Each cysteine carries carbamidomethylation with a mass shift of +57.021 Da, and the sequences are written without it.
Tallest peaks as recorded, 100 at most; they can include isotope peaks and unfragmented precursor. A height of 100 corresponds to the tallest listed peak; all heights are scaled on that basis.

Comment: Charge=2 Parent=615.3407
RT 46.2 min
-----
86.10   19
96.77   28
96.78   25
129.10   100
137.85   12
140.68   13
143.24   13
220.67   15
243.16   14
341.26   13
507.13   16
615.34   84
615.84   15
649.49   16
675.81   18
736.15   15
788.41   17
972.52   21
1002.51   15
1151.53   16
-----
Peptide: KEAIAELEQAK 0.60
Observed mass: 1228.667 Da
Labelled peaks:
  788.41 y7
  972.52 y9
  129.10 y1-H2O
  615.34 prec++
  86.10 imm(L/I)
  615.84 prec++ isotope

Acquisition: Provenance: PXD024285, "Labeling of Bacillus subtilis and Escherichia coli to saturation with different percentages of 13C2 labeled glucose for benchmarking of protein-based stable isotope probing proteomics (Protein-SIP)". Species listed for the study: Escherichia coli and Bacillus subtilis subsp. subtilis 6051-HGW. enzyme=trypsin. The mass spectrometer used was Q Exactive Plus, with HCD as the fragmentation method.